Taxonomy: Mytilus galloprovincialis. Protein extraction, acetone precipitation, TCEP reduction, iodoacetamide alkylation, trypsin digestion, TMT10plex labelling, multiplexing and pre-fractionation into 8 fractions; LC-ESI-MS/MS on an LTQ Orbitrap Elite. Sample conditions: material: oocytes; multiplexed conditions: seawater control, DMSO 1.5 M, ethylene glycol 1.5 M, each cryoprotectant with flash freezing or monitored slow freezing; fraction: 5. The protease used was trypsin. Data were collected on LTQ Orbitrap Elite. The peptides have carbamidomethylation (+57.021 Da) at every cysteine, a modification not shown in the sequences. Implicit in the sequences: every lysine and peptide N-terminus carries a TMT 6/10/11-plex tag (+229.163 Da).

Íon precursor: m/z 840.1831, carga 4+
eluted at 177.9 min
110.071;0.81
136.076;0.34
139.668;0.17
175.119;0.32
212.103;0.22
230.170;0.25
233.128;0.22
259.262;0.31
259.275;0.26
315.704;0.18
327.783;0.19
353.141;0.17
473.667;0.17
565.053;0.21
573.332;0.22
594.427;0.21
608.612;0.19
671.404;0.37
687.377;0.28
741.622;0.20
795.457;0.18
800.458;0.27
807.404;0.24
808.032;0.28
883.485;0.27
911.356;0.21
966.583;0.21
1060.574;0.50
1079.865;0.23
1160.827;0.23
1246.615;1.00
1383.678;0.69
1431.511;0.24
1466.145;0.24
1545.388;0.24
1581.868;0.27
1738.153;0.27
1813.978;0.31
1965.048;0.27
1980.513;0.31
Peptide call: RLGDPDEYAHMVQTIVENPYLNGEVIR (90%)
Mods: only the fixed ones
Molecular formula: C145[13C]4H234N39[15N]O46S
Precursor error: +0.2 ppm
Share of listed intensity explained: 49%
From protein: 3-hydroxyacyl-CoA dehydrogenase type-2 (U3GM45)
Protein positions: 224-250
Observed mass: 3356.703 Da
Order taken from the database: R1-D4, P5-D6, E7-A9, M11-V12, Q13-N18, P19-Y20, G23-I26
Explained peaks:
| m/z | ion |
|---|---|
| 175.12 | y1 |
| 573.33 | y5 |
| 687.38 | y6 |
| 800.46 | y7 |
| 1060.57 | y9 |
| 671.40 | b4 |
| 883.49 | b6 |
| 1246.62 | b9 |
| 1383.68 | b10 |
| 807.40 | b12^2 |
| 212.10 | internal NP |
| 110.07 | imm H |
| 136.08 | imm Y |
| 230.17 | intact tag |